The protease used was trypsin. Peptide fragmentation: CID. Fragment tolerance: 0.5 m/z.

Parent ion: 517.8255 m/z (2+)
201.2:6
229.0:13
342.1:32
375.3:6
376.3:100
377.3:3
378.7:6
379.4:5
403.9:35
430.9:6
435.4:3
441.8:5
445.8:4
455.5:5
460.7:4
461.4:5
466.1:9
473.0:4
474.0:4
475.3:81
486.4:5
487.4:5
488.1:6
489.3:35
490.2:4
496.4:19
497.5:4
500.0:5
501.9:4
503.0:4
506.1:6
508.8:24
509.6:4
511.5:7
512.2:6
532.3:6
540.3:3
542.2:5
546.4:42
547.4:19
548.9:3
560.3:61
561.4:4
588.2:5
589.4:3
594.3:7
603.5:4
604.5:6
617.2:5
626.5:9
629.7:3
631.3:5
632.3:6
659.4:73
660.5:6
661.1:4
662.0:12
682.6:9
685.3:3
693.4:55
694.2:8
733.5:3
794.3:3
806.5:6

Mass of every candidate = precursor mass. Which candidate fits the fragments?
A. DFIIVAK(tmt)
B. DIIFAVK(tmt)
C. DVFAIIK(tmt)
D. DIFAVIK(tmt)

Choice B (DIIFAVK(tmt)). Matches among the b and y ions: 6 for A, 12 for B, 5 for C and 9 for D.

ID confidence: firm
Fragment annotation:
376.3 y1
475.3 y2
546.4 y3
693.4 y4
806.5 y5
403.9 y5(2+)
229.0 b2
342.1 b3
489.3 b4
560.3 b5
659.4 b6
532.3 a5
508.8 precursor-H2O(2+)
377.3 y1 isotope
490.2 b4 isotope
547.4 y3 isotope
561.4 b5 isotope
660.5 b6 isotope